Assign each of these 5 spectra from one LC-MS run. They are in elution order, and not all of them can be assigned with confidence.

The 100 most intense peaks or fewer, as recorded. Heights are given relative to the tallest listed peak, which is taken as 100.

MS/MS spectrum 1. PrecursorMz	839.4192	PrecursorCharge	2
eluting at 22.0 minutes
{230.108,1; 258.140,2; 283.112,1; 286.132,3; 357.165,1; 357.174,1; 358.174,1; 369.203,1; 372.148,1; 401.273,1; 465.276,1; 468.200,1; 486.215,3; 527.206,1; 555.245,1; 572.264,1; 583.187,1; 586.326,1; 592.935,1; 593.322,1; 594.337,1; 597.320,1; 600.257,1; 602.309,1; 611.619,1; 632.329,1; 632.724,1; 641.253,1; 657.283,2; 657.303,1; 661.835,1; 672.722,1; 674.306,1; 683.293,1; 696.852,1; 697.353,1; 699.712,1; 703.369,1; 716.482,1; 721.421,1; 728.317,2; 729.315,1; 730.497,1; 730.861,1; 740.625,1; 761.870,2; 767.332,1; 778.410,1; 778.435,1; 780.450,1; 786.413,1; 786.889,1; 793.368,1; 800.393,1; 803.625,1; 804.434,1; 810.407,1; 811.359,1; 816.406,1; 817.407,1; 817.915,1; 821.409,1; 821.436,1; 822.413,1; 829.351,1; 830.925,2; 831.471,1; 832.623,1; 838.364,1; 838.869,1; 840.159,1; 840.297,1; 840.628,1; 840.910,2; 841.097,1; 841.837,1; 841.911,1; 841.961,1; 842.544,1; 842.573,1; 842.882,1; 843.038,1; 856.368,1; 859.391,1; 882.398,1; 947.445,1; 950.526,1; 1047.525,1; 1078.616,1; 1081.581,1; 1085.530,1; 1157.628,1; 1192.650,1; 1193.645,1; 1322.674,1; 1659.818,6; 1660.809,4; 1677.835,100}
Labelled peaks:
- y5, 593.32
- y6, 721.42
- y7, 778.44
- y9, 950.53
- y14^2+, 696.85
- b2, 286.13
- b3, 357.17
- b4, 486.22
- b5, 600.26
- b6, 657.28
- b7, 728.32
- b8, 829.35
- b11, 1085.53
- b13^2+, 674.31
- b14^2+, 730.86
- y8-H2O, 831.47
- b4-H2O, 468.20
- b8-H2O, 811.36
- b9-H2O, 882.40
- a2, 258.14
- a5, 572.26
- p, 1677.84
- y14^2+ M+1, 697.35
- b7 M+1, 729.32
Assignment: (cam)-VEAENGATAGKFDLAK
Est. probability: 35%
Other candidates: none found

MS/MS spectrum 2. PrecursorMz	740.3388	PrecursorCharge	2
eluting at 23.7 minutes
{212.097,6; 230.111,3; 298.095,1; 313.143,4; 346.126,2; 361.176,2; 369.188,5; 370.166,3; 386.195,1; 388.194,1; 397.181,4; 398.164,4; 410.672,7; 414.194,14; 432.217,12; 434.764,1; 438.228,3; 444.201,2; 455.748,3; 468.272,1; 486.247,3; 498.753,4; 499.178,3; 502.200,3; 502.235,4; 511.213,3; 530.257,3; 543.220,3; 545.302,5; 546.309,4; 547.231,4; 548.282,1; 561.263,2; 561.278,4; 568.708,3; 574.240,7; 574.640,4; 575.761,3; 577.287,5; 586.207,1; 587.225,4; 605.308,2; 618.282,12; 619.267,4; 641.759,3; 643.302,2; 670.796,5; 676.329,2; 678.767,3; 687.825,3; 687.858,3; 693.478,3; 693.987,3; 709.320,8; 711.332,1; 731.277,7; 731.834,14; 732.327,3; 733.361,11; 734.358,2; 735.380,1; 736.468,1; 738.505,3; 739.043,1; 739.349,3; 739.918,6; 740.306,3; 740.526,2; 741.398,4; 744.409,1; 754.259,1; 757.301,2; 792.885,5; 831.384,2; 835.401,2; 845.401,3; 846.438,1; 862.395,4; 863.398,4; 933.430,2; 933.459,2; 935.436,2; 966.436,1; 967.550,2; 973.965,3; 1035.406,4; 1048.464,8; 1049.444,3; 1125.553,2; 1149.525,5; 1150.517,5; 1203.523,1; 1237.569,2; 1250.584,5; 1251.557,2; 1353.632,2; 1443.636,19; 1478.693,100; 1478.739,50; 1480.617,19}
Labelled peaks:
- y3, 361.18
- y5, 545.30
- y7, 733.36
- y8, 862.40
- y9, 933.46
- y11, 1149.53
- y12, 1250.58
- b2, 230.11
- b4, 432.22
- b5, 547.23
- b6, 618.28
- b10, 1048.46
- b4-H2O, 414.19
- p-NH3^2+, 731.83
- y7 M+1, 734.36
Assignment: (cam)-ATTTDAEGMIAEGR
Est. probability: 70%
Other candidates: none found

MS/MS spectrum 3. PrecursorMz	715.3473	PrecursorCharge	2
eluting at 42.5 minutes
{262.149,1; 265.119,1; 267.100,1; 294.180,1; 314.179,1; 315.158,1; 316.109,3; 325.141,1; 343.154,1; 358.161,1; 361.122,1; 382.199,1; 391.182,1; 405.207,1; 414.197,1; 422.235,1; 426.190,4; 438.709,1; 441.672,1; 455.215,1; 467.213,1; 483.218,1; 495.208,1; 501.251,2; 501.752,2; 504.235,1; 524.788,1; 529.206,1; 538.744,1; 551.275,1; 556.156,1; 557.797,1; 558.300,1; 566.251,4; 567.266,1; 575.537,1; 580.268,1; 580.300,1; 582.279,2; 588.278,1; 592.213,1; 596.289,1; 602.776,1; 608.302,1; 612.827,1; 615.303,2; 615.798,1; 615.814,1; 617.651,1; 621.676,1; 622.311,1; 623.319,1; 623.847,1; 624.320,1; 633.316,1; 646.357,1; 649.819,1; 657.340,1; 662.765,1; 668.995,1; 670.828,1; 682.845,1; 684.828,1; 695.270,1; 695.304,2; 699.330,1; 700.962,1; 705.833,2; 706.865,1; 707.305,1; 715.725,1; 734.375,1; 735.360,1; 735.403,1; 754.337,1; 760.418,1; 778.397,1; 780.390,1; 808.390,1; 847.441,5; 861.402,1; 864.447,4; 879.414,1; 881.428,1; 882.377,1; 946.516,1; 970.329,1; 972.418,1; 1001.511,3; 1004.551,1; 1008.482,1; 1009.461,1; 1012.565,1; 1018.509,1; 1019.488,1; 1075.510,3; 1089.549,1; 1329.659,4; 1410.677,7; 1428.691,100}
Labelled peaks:
- y2, 294.18
- y3, 422.24
- y4, 551.28
- y5, 622.31
- y6, 735.40
- y7, 864.45
- y8, 1001.51
- y8^2+, 501.25
- y9^2+, 557.80
- y10^2+, 615.30
- b3, 316.11
- b5, 566.25
- b6, 695.30
- b7, 808.39
- b8, 879.41
- y3-NH3, 405.21
- y11-H2O^2+, 670.83
- b8-H2O, 861.40
- a7, 780.39
- y8^2+ M+1, 501.75
- y9^2+ M+1, 558.30
- y5 M+1, 623.32
Assignment: AEDLHELAEQFK
Est. probability: 99%
Other candidates: none found
Monoisotopic mass: 1428.6885 Da | Bond coverage: 9 of 11 | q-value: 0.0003

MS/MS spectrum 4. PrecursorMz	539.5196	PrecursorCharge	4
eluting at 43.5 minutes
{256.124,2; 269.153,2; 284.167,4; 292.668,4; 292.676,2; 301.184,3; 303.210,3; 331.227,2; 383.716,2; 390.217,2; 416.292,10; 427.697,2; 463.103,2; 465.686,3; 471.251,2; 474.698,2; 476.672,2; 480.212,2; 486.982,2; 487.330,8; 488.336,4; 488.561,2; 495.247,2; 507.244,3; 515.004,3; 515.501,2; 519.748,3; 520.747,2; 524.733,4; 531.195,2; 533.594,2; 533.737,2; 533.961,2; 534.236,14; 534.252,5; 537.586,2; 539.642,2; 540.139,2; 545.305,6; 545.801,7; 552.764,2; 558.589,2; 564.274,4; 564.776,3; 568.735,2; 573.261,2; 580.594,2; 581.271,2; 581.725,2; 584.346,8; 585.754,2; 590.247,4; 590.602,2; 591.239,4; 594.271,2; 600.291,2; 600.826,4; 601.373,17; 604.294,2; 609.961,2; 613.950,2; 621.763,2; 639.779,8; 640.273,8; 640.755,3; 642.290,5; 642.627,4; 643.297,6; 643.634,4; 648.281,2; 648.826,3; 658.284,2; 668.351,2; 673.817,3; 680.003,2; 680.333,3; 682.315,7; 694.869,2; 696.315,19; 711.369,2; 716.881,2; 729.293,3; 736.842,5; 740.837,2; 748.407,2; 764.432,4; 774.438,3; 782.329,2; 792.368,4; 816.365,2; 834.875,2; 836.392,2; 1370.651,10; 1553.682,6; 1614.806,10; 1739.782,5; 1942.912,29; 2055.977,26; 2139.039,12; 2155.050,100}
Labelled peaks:
- y2, 303.21
- y3, 416.29
- y4, 487.33
- y5, 601.37
- y6, 764.43
- y9^2+, 545.31
- y12^2+, 736.84
- y13^3+, 534.25
- y16, 1942.91
- y17, 2055.98
- b9^2+, 533.74
- b11^2+, 639.78
- b12^2+, 696.32
- b14^2+, 834.88
- b15, 1739.78
- y5-NH3, 584.35
- y5-NH3^2+, 292.68
- y10-H2O^2+, 600.83
- y13-NH3^2+, 792.37
- b9-H2O^2+, 524.73
- b10-H2O^2+, 573.26
- p, 2155.05
- internal-NLDK, 471.25
- y4 M+1, 488.34
- y9^2+ M+1, 545.80
Assignment: VINLDKESEPDIYNAIKR, carrying a calcium ion in place of two protons (+37.947 Da) at an undetermined site
Est. probability: 90%
Other candidates: none found

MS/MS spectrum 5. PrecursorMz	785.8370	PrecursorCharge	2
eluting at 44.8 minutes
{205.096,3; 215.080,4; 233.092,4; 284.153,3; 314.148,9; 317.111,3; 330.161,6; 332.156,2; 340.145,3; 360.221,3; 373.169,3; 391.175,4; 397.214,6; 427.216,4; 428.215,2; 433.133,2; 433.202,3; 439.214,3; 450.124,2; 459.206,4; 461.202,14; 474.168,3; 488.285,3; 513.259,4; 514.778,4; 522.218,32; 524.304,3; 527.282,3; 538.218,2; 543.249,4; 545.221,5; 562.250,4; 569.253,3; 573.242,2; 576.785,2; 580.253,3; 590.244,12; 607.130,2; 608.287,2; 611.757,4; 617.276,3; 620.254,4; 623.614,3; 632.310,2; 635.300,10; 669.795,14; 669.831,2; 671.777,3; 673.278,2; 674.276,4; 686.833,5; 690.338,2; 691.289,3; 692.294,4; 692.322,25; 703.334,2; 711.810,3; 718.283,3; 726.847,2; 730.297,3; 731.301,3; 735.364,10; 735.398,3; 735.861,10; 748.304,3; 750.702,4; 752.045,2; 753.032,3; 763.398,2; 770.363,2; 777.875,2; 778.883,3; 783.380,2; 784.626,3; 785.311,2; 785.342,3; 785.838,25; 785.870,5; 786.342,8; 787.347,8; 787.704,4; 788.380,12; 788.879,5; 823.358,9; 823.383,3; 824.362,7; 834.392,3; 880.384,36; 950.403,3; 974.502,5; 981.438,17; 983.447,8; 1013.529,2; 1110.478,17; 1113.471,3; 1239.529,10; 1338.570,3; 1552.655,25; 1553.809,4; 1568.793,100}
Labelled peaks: no assignments
Assignment: unknown

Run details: Proteins were subjected to digestion with trypsin.